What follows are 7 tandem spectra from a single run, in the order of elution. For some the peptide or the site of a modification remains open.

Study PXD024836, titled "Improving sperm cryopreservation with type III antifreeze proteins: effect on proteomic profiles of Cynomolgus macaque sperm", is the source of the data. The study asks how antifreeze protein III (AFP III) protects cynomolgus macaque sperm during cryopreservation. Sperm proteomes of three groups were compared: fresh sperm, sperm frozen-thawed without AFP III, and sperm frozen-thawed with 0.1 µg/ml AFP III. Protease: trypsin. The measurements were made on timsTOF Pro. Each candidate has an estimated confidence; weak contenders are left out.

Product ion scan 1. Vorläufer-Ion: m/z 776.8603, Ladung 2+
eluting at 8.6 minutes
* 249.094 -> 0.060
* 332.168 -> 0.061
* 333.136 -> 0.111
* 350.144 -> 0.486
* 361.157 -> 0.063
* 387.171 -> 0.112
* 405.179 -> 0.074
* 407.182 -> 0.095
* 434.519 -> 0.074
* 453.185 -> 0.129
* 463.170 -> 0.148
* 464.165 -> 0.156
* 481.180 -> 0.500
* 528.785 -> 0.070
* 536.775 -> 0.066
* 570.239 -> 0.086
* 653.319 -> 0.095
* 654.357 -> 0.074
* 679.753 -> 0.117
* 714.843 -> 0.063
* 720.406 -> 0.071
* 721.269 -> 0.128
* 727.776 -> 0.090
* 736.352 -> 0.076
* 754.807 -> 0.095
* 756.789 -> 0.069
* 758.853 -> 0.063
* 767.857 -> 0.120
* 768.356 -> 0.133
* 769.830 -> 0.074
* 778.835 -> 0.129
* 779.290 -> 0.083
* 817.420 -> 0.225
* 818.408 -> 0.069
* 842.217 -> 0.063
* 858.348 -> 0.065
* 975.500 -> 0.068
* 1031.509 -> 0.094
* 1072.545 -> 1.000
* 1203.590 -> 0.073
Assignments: 249.094 -> b2, 333.136 -> b6²⁺, 350.144 -> b3, 453.185 -> a4, 463.170 -> b4-H2O, 481.180 -> b4, 536.775 -> y9²⁺, 654.357 -> y5, 767.857 -> precursor-H2O²⁺, 768.356 -> precursor-NH3²⁺, 817.420 -> y6, 975.500 -> y8, 1072.545 -> y9, 1203.590 -> y10
Peptide candidates:
1. (pyro)-EHTMPSAYTQHLR - 65%

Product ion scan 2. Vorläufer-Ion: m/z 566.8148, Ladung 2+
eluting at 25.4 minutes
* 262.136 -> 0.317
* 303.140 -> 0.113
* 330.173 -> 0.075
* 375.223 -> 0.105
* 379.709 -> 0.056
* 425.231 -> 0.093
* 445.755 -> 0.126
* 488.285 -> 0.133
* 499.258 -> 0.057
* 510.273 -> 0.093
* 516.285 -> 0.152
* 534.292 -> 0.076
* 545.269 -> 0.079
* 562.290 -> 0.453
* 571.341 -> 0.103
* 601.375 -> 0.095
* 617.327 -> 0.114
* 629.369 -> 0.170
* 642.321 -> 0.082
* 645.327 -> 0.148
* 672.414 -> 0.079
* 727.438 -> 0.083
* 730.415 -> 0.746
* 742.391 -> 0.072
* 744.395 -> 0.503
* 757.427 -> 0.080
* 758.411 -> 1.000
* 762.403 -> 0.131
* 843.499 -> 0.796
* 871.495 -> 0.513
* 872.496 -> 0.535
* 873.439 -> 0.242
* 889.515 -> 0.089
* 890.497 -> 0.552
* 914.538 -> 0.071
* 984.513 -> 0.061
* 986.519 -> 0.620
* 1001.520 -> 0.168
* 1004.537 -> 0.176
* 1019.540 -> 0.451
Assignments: 262.136 -> y2, 330.173 -> b5²⁺, 375.223 -> y3, 379.709 -> b6²⁺, 425.231 -> int. PVID, 445.755 -> y7²⁺, 510.273 -> y8²⁺, 516.285 -> int. YRPV, 545.269 -> b4-NH3, 562.290 -> b4, 571.341 -> y5, 642.321 -> b5-NH3, 727.438 -> y6, 730.415 -> a6, 758.411 -> b6, 843.499 -> a7, 871.495 -> b7, 872.496 -> y7-H2O, 890.497 -> y7, 986.519 -> b8, 1001.520 -> y8-H2O, 1019.540 -> y8
Peptide candidates:
1. LEYRPVIDK - 99%

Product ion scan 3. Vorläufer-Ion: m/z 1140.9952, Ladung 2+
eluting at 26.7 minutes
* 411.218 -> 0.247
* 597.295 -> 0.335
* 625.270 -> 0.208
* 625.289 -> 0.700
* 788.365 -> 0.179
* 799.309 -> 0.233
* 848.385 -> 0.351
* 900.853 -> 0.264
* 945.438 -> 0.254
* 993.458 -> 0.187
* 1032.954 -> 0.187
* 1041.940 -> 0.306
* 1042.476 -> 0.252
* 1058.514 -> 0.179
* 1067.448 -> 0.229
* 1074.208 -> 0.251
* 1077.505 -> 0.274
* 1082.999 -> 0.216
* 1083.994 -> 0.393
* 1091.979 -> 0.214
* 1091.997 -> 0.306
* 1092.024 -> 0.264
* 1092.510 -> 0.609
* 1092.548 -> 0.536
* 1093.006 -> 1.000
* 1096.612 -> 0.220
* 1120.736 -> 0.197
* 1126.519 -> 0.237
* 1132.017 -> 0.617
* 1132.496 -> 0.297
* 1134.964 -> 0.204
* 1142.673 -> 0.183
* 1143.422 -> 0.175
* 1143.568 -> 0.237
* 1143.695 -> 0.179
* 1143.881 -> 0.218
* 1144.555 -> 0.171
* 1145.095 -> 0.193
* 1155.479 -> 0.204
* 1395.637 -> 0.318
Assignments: 597.295 -> a6, 625.289 -> b6, 788.365 -> y7-H3PO4, 799.309 -> y6, 848.385 -> y15-H3PO4²⁺, 1092.024 -> precursor-H3PO4²⁺, 1126.519 -> b10, 1132.496 -> precursor-NH3²⁺, 1155.479 -> y10, 1395.637 -> b13
Peptide candidates:
1. ISASEHPEFQPATSS(ph)NEEIK - 40%
2. ISASEHPEFQPATS(ph)SNEEIK - 15%

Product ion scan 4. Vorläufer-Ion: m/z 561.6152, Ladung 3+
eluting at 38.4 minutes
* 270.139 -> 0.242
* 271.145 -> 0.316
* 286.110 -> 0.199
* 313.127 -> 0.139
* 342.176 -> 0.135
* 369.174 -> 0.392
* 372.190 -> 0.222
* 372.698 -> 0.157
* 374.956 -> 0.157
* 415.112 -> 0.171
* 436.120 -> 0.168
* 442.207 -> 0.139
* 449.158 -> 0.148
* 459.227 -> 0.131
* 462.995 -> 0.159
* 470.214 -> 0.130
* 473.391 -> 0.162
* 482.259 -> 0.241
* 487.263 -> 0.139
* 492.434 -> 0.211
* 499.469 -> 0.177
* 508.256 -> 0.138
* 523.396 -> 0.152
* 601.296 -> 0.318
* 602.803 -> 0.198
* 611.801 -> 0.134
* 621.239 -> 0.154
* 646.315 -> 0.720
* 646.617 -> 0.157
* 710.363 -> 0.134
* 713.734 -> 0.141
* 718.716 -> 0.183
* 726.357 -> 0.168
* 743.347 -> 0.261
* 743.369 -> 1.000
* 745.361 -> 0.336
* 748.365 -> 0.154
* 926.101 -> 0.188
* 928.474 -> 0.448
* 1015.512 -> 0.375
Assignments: 270.139 -> a3, 369.174 -> b4, 372.190 -> y6²⁺, 459.227 -> int. WSGK, 482.259 -> b5, 508.256 -> y9²⁺, 601.296 -> y10²⁺, 646.315 -> y5, 726.357 -> y6-NH3, 743.369 -> y6, 928.474 -> y8, 1015.512 -> y9
Peptide candidates:
1. DT(-h2o)VAIWSGKPPLC(cam)EK - 25%
2. D(-h2o)TVAIWSGKPPLC(cam)EK - 15%

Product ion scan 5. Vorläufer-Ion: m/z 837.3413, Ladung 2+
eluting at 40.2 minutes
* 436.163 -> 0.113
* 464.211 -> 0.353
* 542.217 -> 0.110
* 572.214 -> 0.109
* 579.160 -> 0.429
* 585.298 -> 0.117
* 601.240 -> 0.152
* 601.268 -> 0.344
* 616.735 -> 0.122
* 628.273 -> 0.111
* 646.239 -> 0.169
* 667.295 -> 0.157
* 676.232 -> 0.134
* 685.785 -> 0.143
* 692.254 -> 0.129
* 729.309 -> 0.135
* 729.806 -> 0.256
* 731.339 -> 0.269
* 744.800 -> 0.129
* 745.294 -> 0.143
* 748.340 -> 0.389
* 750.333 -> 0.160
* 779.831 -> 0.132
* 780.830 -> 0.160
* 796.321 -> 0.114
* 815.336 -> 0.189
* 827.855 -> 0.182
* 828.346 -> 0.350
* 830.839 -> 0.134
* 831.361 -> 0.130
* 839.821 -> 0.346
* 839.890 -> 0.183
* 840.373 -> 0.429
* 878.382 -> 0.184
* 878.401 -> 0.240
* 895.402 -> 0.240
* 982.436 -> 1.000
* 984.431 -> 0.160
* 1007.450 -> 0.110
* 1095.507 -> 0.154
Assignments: 464.211 -> y4, 579.160 -> b5, 601.268 -> y5, 628.273 -> y10²⁺, 685.785 -> y11²⁺, 692.254 -> b6, 729.309 -> y12²⁺, 748.340 -> y6, 779.831 -> y13²⁺, 828.346 -> precursor-H2O²⁺, 878.382 -> y7-NH3, 895.402 -> y7, 982.436 -> y8, 1095.507 -> y9
Peptide candidates:
1. N(deam)TSDC(cam)ISFFHGMEK - 99%

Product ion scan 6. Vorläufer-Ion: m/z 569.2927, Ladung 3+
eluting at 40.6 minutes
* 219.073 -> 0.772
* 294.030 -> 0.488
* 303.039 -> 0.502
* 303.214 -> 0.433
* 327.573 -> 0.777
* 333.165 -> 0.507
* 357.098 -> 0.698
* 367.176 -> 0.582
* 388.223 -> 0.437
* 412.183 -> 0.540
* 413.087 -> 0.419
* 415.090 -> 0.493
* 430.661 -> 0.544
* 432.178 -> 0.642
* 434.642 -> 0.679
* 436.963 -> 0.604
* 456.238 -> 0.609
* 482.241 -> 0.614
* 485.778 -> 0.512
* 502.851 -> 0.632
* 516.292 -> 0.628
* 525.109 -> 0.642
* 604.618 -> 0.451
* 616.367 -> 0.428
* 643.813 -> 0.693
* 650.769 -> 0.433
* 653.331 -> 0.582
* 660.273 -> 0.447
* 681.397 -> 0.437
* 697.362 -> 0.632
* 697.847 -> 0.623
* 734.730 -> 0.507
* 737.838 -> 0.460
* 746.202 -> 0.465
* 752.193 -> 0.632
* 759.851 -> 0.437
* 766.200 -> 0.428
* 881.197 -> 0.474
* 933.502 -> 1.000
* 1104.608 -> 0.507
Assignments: 303.214 -> y2, 388.223 -> y6²⁺, 653.331 -> y12²⁺, 660.273 -> b7, 933.502 -> y8
Peptide candidates:
1. VDVSSN(deam)GLGTFIPDKR - 40%

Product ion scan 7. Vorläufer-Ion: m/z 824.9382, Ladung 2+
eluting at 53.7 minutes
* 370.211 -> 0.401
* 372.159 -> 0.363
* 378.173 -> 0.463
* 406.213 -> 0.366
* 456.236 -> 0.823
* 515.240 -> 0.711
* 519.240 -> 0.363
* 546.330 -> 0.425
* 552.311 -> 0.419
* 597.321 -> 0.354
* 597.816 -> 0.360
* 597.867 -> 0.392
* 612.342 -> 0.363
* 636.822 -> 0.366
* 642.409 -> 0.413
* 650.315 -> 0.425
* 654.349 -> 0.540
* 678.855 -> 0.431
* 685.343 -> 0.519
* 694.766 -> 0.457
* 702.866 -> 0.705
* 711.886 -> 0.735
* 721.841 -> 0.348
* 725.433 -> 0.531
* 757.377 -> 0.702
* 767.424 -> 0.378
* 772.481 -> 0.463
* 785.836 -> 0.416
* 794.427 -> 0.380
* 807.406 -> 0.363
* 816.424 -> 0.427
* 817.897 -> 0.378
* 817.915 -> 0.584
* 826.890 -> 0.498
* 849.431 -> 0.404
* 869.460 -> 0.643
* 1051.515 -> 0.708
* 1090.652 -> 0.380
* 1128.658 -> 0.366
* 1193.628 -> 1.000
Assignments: 378.173 -> y3, 456.236 -> b4, 515.240 -> y4, 597.321 -> y11²⁺, 650.315 -> b6-NH3, 654.349 -> y12²⁺, 685.343 -> y6, 767.424 -> y14²⁺, 816.424 -> precursor-NH3²⁺, 869.460 -> y8, 1193.628 -> y11
Peptide candidates:
1. DLLNPNLLAGIHC(cam)AK - 85%